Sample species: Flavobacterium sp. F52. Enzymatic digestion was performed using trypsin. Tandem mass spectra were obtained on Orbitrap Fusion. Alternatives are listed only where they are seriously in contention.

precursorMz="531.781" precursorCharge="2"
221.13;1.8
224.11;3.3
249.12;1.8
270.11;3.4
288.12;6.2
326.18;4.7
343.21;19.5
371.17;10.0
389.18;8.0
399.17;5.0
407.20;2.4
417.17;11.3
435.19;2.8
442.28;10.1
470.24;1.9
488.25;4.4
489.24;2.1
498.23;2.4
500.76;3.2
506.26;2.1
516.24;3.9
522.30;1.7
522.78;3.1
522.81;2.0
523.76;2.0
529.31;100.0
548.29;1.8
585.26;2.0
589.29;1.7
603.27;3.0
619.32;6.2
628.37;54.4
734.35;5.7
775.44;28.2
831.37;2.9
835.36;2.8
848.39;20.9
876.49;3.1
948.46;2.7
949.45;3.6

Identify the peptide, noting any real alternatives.
EGTFVSVPAR
P(correct): 99%
Not ruled out: nothing close

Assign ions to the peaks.
249.12: internal-TF; 270.11: b3-H2O; 288.12: b3; 326.18: y3-NH3; 343.21: y3; 417.17: b4-H2O; 435.19: b4; 442.28: y4; 516.24: b5-H2O; 522.78: precursor-H2O²⁺; 529.31: y5; 603.27: b6-H2O; 628.37: y6; 775.44: y7; 876.49: y8
Probably co-isolated: TLNDAIEMR (2+), giving 548.29: y4; 619.32: y5; 734.35: y6; 848.39: y7